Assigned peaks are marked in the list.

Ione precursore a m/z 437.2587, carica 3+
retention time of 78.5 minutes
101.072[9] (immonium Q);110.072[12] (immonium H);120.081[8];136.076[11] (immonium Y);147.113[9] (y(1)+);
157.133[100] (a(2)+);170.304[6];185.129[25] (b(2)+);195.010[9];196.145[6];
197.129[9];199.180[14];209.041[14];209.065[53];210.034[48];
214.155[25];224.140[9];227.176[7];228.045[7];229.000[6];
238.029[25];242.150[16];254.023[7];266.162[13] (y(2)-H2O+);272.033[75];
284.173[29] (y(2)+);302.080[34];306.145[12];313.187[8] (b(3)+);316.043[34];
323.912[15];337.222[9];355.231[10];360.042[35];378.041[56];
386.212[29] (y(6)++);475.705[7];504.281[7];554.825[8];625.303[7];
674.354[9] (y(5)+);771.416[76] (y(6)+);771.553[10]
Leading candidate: ALQLLPNYIHK
How sure: 99%
Error: -0.9 ppm
Intensity explained: 36%
Protein match: N-acetyltransferase domain-containing protein (BSQ49_05670, A0A3Q8CYI8)
Taxon: Liquorilactobacillus hordei
Neutral mass: 1308.754 Da
Order not fixed by the main ion series: A1-L2, N7-I9

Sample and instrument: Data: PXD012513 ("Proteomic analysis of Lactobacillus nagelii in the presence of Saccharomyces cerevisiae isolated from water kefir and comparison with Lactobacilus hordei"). Digestion protease: trypsin. Instrument = Q Exactive HF; fragmentation = HCD.